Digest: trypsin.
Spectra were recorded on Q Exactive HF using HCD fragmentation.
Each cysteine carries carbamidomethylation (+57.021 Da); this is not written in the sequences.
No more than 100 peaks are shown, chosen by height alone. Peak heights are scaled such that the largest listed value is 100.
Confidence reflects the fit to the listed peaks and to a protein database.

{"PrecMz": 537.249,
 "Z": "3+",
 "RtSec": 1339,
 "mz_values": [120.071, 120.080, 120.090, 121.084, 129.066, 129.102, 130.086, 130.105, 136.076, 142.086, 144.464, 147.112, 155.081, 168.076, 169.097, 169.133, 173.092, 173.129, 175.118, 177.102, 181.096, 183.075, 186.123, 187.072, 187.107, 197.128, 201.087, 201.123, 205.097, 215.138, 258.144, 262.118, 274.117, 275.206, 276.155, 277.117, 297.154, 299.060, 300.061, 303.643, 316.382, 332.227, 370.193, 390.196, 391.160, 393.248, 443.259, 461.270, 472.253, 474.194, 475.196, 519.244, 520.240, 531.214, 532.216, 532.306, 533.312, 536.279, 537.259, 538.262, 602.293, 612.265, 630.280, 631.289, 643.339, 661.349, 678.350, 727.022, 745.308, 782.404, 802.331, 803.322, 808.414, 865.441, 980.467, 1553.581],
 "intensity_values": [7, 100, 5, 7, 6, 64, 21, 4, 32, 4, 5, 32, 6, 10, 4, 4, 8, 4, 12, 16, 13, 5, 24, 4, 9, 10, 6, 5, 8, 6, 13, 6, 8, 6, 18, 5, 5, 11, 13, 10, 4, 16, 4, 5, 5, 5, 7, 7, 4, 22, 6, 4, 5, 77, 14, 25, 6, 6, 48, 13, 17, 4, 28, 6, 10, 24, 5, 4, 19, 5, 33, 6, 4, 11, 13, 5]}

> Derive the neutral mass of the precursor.
In daltons, 1608.725, from (m/z − 1.00728) × 3.

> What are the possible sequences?
RDSDGVDGFEAEGKK
Assignment confidence: probable, 90%

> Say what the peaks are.
120.080 -> imm F, 531.214 -> b5, 129.102 -> y1-H2O, 802.331 -> b8, 147.112 -> y1, 630.280 -> b6, 532.306 -> y5, 661.349 -> y6, 186.123 -> internal-GK, 474.194 -> b4, 130.086 -> y1-NH3, 745.308 -> b7, 332.227 -> y3, 177.102 -> internal-GF-CO, 532.216 -> b5 M+1, 980.467 -> y9, 258.144 -> y5-NH3 2+, 865.441 -> y8, 643.339 -> y6-H2O, 205.097 -> internal-GF, 173.092 -> internal-EA-CO, 121.084 -> imm F M+1, 443.259 -> y4-H2O, 461.270 -> y4, 475.196 -> b4 M+1, 533.312 -> y5 M+1, 201.087 -> internal-EA, 275.206 -> y2, 631.289 -> b6 M+1, 277.117 -> internal-FE, 183.075 -> internal-EA-H2O, 612.265 -> b6-H2O, 808.414 -> y7, 187.072 -> internal-EG, 130.105 -> y1-H2O M+1

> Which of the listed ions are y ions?
y1, y2, y3, y4, y5, y6, y7, y8 and y9.